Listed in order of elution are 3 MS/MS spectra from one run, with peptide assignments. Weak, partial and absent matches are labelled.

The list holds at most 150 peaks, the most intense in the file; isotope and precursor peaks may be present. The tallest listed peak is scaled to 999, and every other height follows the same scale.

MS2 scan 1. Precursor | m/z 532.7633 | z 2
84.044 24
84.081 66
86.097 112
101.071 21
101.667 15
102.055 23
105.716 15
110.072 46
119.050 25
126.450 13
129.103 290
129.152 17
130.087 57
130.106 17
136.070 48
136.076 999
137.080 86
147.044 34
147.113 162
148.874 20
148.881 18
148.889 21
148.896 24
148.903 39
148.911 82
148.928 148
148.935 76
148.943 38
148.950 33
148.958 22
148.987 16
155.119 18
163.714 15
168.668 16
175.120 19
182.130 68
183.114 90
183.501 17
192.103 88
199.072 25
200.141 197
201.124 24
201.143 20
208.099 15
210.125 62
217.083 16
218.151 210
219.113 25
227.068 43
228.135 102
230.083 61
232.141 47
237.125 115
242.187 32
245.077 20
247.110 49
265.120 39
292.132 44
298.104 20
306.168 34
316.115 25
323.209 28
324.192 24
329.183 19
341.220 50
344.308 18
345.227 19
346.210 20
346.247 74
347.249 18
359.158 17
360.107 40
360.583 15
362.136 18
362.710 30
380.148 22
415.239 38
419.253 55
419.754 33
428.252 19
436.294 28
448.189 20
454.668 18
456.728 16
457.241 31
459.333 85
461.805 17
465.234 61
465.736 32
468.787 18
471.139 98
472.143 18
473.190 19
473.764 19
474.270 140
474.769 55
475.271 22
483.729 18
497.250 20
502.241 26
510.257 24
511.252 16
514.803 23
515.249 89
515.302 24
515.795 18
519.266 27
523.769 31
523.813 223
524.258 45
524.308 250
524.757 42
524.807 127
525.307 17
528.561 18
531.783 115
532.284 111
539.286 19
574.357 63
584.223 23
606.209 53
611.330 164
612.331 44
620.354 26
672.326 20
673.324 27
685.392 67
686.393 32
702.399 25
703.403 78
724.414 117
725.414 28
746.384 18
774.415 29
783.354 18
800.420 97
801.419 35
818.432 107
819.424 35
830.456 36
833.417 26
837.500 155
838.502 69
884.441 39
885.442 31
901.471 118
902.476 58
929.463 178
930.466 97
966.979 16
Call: YT[Dehydrated]DEDLKAK
P(correct): 60%
Competing matches: YTD[Dehydrated]EDLKAK (confidence 25%); YTDE[Dehydrated]DLKAK (confidence 5%)
The peaks do not settle the modification site.
Assigned peaks under the best match: immonium Y (136.076) | y1-H2O+ (129.103) | y2+ (218.151) | y2-H2O+ (200.141) | y1+ (147.113) | y8+ (901.471) | immonium L/I (86.097) | y7+ (818.432) | y7-H2O+ (800.420) | immonium Y 13C (137.080) | y4+ (459.333) | y6+ (703.403) | y3+ (346.247) | y6-H2O+ (685.392) | immonium K-NH3 (84.081) | y5+ (574.357) | y8+ 13C (902.476) | y1-NH3+ (130.087) | b5+ (606.209) | b2+ (247.110) | parent-NH3++ (524.258) | parent-NH3++ 13C (524.757) | DED internal (360.107) | y8-NH3+ (884.441) | y7-H2O+ 13C (801.419) | y6-H2O+ 13C (686.393) | parent-H2O++ (523.769) | y8-NH3+ 13C (885.442) | a2+ (219.113) | immonium E-H2O (84.044) | y2-NH3+ (201.124) | immonium E (102.055) | y2-H2O+ 13C (201.143) | DLKA internal (428.252) | DEDL internal (473.190) | b3+ (362.136) | y3+ 13C (347.249) | y1-H2O+ 13C (130.106)

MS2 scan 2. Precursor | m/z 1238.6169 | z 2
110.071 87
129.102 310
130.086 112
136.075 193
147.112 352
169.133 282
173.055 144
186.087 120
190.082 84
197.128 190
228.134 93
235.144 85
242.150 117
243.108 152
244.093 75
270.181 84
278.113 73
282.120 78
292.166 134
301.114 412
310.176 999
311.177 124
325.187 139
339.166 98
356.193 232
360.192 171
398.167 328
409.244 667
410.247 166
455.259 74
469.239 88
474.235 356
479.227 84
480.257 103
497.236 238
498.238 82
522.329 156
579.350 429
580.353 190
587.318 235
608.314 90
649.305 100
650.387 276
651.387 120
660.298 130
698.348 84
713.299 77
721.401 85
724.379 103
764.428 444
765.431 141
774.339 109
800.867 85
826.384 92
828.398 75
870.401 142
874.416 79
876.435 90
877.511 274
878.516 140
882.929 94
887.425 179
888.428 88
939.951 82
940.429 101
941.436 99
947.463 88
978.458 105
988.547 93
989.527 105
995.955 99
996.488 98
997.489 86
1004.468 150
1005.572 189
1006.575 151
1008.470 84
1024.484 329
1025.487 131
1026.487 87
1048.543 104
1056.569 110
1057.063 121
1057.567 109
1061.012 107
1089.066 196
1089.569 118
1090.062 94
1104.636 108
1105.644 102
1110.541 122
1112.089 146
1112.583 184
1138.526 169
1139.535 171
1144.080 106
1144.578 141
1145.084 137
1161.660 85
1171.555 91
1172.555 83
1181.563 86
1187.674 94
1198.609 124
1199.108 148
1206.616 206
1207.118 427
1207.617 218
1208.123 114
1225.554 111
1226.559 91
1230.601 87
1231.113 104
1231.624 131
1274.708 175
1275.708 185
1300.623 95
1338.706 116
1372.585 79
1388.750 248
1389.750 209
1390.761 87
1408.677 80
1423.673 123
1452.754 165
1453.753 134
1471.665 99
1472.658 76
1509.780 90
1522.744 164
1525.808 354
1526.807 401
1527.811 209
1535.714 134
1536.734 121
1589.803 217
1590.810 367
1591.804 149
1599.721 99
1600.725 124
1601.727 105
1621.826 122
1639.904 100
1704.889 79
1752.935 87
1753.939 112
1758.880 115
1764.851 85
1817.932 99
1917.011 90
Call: GDQPVYNIHNSM[Oxidation]VQLNAGIVYK
P(correct): 99%
Assigned peaks: y2+ (310.176) | y3+ (409.244) | y7+ (764.428) | y5+ (579.350) | parent-CH4SO++ 13C (1207.118) | b3+ (301.114) | y14-CH4SO+ 13C (1526.807) | y14+ 13C (1590.810) | PVYN internal (474.235) | y14-CH4SO+ (1525.808) | y1+ (147.112) | b9+ (1024.484) | b4+ (398.167) | y1-H2O+ (129.102) | PV-CO internal (169.133) | y6+ (650.387) | y8+ (877.511) | y13-CH4SO+ (1388.750) | b5+ (497.236) | PVYNI internal (587.318) | QLN internal (356.193) | parent-CH4SO++ 13C2 (1207.617) | y14+ (1589.803) | y14-CH4SO+ 13C2 (1527.811) | y13-CH4SO+ 13C (1389.750) | parent-CH4SO++ (1206.616) | immonium Y (136.075) | PV internal (197.128) | y5+ 13C (580.353) | y9+ (1005.572) | y12-CH4SO+ 13C (1275.708) | b8+ (887.425) | y12-CH4SO+ (1274.708) | PVY internal (360.192) | b10+ 13C (1139.535) | b10+ (1138.526) | y3+ 13C (410.247) | y13+ (1452.754) | y4+ (522.329) | NAG internal (243.108) | y9+ 13C (1006.575) | y14+ 13C2 (1591.804) | b2+ (173.055) | b8-NH3+ (870.401) | y7+ 13C (765.431) | y20-NH3++ 13C (1144.578) | y8+ 13C (878.516) | QPV internal (325.187) | y20-NH3++ 13C2 (1145.084) | y2-H2O+ (292.166) | y13+ 13C (1453.753) | b14-CH4SO+ (1535.714) | b9+ 13C (1025.487) | b6+ (660.298) | y2+ 13C (311.177) | b14+ 13C (1600.725) | y6+ 13C (651.387) | NA internal (186.087) | QL internal (242.150) | y12+ (1338.706) | parent-CH4SO++ 13C3 (1208.123) | y1-NH3+ (130.086) | y16-CH4SO+ 13C (1753.939) | b11+ (1225.554) | b7+ (774.339) | y10+ (1104.636) | y20-NH3++ (1144.080) | b14+ 13C2 (1601.727) | PVYNIH internal (724.379) | y10+ 13C (1105.644) | b13+ (1471.665) | b14+ (1599.721) | a9+ (996.488) | y11-CH4SO+ (1187.674) | NI internal (228.134) | y9-NH3+ (988.547) | b11+ 13C (1226.559) | b8+ 13C (888.428) | a5+ (469.239) | y13-CH4SO+ 13C2 (1390.761) | b9+ 13C2 (1026.487) | y16-CH4SO+ (1752.935) | immonium H (110.071) | a9+ 13C (997.489) | b5-H2O+ (479.227) | GIV internal (270.181) | b5+ 13C (498.238) | b12+ (1372.585) | b13+ 13C (1472.658) | DQ internal (244.093) | VQLN internal (455.259) | YN internal (278.113)

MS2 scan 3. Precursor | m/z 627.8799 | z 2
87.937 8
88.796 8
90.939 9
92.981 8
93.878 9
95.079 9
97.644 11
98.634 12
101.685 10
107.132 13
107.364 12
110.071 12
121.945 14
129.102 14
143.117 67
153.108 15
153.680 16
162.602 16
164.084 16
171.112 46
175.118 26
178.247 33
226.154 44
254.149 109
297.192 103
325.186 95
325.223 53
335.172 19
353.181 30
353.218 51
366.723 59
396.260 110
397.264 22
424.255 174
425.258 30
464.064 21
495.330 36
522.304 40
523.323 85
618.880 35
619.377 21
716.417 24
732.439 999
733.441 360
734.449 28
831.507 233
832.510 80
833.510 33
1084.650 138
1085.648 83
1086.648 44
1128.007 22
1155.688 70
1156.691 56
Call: VAGT[Dehydrated]LVPLFSLR
P(correct): 85%
Assigned peaks: y6+ (732.439) | y6+ 13C (733.441) | y7+ (831.507) | b5+ (424.255) | y10+ (1084.650) | a5+ (396.260) | GT[Dehydrated]L internal (254.149) | AGT[Dehydrated]L internal (325.186) | b6+ (523.323) | y10+ 13C (1085.648) | y7+ 13C (832.510) | y11+ (1155.688) | a2+ (143.117) | y6++ (366.723) | y11+ 13C (1156.691) | GT[Dehydrated]LV internal (353.218) | b2+ (171.112) | y10+ 13C2 (1086.648) | y4+ (522.304) | a6+ (495.330) | parent-H2O++ (618.880) | y7+ 13C2 (833.510) | b5+ 13C (425.258) | y6+ 13C2 (734.449) | y1+ (175.118) | a5+ 13C (397.264) | parent-H2O++ 13C (619.377)

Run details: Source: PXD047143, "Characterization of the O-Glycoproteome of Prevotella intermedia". The sample was taken from Prevotella intermedia ATCC 25611 = DSM 20706. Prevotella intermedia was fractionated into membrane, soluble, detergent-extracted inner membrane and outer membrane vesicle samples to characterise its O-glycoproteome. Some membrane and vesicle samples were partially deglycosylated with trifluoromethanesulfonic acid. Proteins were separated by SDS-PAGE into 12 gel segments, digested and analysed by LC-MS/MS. Sample conditions: strain: ATCC 25611. Proteolytic enzyme: trypsin. Source instrument: Orbitrap Fusion Lumos.